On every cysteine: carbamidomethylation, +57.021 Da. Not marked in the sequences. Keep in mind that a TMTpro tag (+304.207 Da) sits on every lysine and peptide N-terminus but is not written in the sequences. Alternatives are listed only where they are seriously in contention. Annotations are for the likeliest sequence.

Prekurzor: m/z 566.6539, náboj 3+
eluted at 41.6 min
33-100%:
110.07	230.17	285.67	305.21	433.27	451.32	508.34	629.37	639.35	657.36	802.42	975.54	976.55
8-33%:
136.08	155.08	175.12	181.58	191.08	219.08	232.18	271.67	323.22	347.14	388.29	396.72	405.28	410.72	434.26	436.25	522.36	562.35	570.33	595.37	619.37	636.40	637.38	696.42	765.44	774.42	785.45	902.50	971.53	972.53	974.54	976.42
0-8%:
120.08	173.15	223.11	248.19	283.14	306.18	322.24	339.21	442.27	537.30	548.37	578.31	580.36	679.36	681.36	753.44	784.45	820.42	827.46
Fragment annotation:
110.07 → Imm-H
136.08 → Imm-Y
285.67 → b2 2+
305.21 → intact tag
405.28 → a1
410.72 → b4 2+
433.27 → b1
451.32 → y1
508.34 → y2
570.33 → b2
619.37 → y3-NH3
629.37 → a3
636.40 → y3
639.35 → b3-H2O
657.36 → b3
765.44 → y4
802.42 → b4-H2O
820.42 → b4
First choice: QHSYIEQGK [firm]
Modified residues: only the fixed ones | Formula: C63[13C]14H122N16[15N]4O22 | Bond coverage: 8 of 8 | Organism: Mus musculus

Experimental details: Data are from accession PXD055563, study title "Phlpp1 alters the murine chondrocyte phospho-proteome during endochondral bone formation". Sample source (organism): Mus musculus. Sample conditions: material: chondrocytes; extract: total protein (unenriched); fraction: 02. Proteins were digested with trypsin. Tandem mass spectra were obtained on Orbitrap Fusion Lumos.